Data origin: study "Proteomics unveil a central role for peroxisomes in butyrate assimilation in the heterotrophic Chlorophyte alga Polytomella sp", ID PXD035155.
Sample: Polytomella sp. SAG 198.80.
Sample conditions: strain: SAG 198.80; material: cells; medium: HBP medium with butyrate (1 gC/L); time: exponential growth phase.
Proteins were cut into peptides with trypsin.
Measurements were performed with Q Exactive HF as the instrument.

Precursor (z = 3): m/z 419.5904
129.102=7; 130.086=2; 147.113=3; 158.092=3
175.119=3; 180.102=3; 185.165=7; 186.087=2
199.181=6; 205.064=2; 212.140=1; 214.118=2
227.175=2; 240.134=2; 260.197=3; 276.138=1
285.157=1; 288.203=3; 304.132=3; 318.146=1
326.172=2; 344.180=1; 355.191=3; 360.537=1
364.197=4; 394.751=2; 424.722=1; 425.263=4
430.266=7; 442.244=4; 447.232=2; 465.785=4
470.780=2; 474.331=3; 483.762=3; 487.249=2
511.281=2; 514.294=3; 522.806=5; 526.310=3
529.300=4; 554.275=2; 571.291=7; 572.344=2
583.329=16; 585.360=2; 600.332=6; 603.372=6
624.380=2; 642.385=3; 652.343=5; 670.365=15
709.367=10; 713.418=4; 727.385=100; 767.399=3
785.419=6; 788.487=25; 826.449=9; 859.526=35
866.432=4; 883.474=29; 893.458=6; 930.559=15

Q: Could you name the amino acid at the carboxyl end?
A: K (lysine).

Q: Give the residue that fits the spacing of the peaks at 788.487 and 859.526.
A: Measured gap 71.039 versus residue mass 71.037: a match to alanine (A).

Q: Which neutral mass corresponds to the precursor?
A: The value is 1255.749 Da, the product of (m/z − 1.00728) and 3.

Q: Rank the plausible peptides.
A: LVNAAGKETLIK
Chance of being right: 0.99

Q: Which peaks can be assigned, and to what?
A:
- 129.102: y1-18
- 130.086: y1-17
- 147.113: y1
- 185.165: a2
- 260.197: y2
- 285.157: internal VNA
- 326.172: internal ETL-18
- 344.180: internal ETL
- 394.751: y7^2
- 430.266: y8^2
- 465.785: y9^2
- 474.331: y4
- 514.294: y10-17^2
- 522.806: y10^2
- 572.344: y11^2
- 585.360: y5-18
- 603.372: y5
- 788.487: y7
- 859.526: y8
- 930.559: y9

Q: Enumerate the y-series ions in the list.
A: y1, y2, y4, y5, y7, y8, y9, y10 and y11.

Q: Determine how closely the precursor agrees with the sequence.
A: Since the calculated m/z is 419.5906, the error works out to -0.5 ppm.

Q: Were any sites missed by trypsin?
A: Cleavage did not occur after K7; the total is 1.

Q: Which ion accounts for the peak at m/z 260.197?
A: The identity of the m/z 260.197 peak is y2: the last 2 residues (IK), charge 1+.